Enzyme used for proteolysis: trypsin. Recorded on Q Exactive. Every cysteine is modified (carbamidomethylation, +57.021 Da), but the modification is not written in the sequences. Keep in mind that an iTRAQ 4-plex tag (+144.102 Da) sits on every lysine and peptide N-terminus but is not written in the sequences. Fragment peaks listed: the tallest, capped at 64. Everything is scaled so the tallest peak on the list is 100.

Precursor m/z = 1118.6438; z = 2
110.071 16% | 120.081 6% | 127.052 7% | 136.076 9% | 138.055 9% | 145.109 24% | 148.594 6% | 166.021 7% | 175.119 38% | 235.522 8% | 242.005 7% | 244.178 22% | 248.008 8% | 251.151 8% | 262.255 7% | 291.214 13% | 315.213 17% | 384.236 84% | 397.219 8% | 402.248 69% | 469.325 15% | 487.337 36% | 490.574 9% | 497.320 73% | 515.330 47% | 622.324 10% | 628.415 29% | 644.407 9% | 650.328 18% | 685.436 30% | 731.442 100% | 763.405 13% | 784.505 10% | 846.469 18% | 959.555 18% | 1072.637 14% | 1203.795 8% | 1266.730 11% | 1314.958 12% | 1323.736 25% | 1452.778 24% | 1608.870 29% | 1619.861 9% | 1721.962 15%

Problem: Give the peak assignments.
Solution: 731.44 = y7, 384.24 = b3-H2O, 497.32 = b4-H2O, 402.25 = b3, 515.33 = b4, 175.12 = y1, 487.34 = a4, 685.44 = b6, 1608.87 = y16, 628.42 = b5, 1323.74 = y13, 1452.78 = y14, 145.11 = tag ion, 244.18 = b1, 846.47 = y8, 959.56 = y9, 315.21 = b2, 110.07 = Imm-H, 1721.96 = y17, 1072.64 = y10, 784.51 = b7, 644.41 = y6, 251.15 = internal-HL

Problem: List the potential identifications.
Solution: VASLIGVEGGHLIDSSLGVLR (confidence 99%)